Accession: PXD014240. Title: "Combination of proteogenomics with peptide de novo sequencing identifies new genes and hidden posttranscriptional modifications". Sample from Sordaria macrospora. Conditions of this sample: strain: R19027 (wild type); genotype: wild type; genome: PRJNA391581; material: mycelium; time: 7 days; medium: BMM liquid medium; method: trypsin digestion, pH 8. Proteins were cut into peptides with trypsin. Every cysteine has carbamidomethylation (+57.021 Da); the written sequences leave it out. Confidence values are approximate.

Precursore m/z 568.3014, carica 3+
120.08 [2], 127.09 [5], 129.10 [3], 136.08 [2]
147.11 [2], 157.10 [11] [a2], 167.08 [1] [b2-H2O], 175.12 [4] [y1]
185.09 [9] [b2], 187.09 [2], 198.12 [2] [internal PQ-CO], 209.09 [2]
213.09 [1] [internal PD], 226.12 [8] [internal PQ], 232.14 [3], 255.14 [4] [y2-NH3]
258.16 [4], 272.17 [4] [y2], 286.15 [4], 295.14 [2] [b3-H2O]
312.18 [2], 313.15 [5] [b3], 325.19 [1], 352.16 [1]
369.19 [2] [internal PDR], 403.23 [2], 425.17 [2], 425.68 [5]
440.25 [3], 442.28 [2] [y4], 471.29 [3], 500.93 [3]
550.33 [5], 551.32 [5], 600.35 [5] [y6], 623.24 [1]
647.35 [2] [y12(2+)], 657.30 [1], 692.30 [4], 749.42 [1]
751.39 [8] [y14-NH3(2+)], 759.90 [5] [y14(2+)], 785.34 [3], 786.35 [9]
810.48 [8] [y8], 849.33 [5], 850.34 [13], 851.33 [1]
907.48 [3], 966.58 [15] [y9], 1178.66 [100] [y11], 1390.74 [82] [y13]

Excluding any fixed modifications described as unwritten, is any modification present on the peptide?
None.

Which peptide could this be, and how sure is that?
1. SPQPDPDRPIGTGIPR (0.99)

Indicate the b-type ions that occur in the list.
b2 and b3.